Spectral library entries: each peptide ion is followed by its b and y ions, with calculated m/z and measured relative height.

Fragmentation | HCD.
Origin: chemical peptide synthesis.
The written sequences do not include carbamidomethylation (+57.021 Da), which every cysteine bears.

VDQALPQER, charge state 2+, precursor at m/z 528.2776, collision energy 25
(175.119,1) = y(1)+, (215.103,8) = b(2)+, (265.140,5) = y(4)++, (304.162,2) = y(2)+, (321.682,1) = y(5)++, (343.161,15) = b(3)+, (414.198,17) = b(4)+, (421.230,13) = y(7)++,
(432.220,2) = y(3)+, (478.743,3) = y(8)++, (527.282,17) = b(5)+, (529.273,100) = y(4)+, (624.335,1) = b(6)+, (642.357,27) = y(5)+, (713.394,28) = y(6)+, (841.453,8) = y(7)+,
(956.480,6) = y(8)+

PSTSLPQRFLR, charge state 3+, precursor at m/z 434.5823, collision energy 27
(175.119,3) = y(1)+, (185.092,5) = b(2)+, (286.140,1) = b(3)+, (288.203,1) = y(2)+, (296.190,1) = y(4)++, (373.172,1) = b(4)+, (408.746,5) = y(6)++, (465.288,2) = y(7)++,
(486.256,1) = b(5)+, (507.772,1) = b(9)++, (508.804,10) = y(8)++, (559.327,41) = y(9)++, (564.314,1) = b(10)++, (602.844,100) = y(10)++, (816.484,1) = y(6)+

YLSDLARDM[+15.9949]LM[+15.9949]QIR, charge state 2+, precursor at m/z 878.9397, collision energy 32
(175.119,100) = y(1)+, (277.155,30) = b(2)+, (288.203,9) = y(2)+, (364.187,12) = b(3)+, (416.262,13) = y(3)+, (479.214,16) = b(4)+, (639.836,84) = y(10)++, (676.381,9) = y(5)+,
(819.436,23) = b(7)+, (823.416,32) = y(6)+, (934.463,90) = b(8)+, (1194.582,10) = b(10)+

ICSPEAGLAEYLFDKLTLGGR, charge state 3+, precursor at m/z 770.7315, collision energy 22
(175.119,1) = y(1)+, (274.122,58) = b(2)+, (289.162,1) = y(3)+, (361.154,26) = b(3)+, (372.740,2) = y(7)++, (503.294,1) = y(5)+, (587.249,1) = b(5)+, (616.378,1) = y(6)+,
(641.861,2) = y(11)++, (658.286,1) = b(6)+, (706.383,2) = y(12)++, (741.901,2) = y(13)++, (798.443,2) = y(14)++, (826.954,8) = y(15)++, (862.473,3) = y(16)++, (926.994,2) = y(17)++,
(975.520,58) = y(18)++, (1019.036,100) = y(19)++, (1099.052,9) = y(20)++

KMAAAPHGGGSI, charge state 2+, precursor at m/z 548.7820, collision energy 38
(110.071,14) = imm(H), (132.102,6) = y(1)+, (219.134,8) = y(2)+, (260.143,10) = b(2)+, (276.155,2) = y(3)+, (331.180,6) = b(3)+, (354.187,8) = b(7)++, (382.697,5) = b(8)++,
(390.198,7) = y(5)+, (402.217,6) = b(4)+, (411.208,3) = b(9)++, (439.719,4) = b(10)++, (473.254,13) = b(5)+, (483.235,3) = b(11)++, (527.257,46) = y(6)+, (570.307,6) = b(6)+,
(624.310,100) = y(7)+, (695.347,20) = y(8)+, (707.366,6) = b(7)+, (764.387,1) = b(8)+, (766.384,15) = y(9)+, (837.421,41) = y(10)+, (878.430,1) = b(10)+, (965.462,1) = b(11)+,
(968.462,20) = y(11)+

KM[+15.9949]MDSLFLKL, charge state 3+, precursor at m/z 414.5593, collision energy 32
(132.102,28) = y(1)+, (204.093,5) = b(3)++, (260.197,100) = y(2)+, (260.678,9) = y(4)++, (305.122,7) = b(5)++, (373.281,30) = y(3)+, (407.178,18) = b(3)+, (520.349,39) = y(4)+,
(522.205,20) = b(4)+, (609.237,30) = b(5)+, (722.321,7) = b(6)+

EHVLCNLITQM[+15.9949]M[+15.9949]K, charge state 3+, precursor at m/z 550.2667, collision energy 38
(147.113,53) = y(1)+, (240.134,21) = b(4)++, (267.109,63) = b(2)+, (294.148,28) = y(2)+, (366.177,100) = b(3)+, (441.184,27) = y(3)+, (479.261,48) = b(4)+, (639.292,34) = b(5)+,
(670.290,85) = y(5)+, (753.335,91) = b(6)+, (783.374,24) = y(6)+, (866.419,31) = b(7)+, (1519.743,6) = y(12)+

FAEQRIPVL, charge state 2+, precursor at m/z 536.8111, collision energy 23
(132.102,14) = y(1)+, (219.113,35) = b(2)+, (231.170,1) = y(2)+, (328.223,71) = y(3)+, (348.155,9) = b(3)+, (373.203,18) = b(6)++, (421.730,69) = b(7)++, (427.758,12) = y(7)++,
(441.307,6) = y(4)+, (463.277,5) = y(8)++, (471.264,97) = b(8)++, (476.214,3) = b(4)+, (597.408,9) = y(5)+, (632.315,11) = b(5)+, (725.467,21) = y(6)+, (745.399,100) = b(6)+,
(854.509,54) = y(7)+, (925.547,15) = y(8)+, (941.520,23) = b(8)+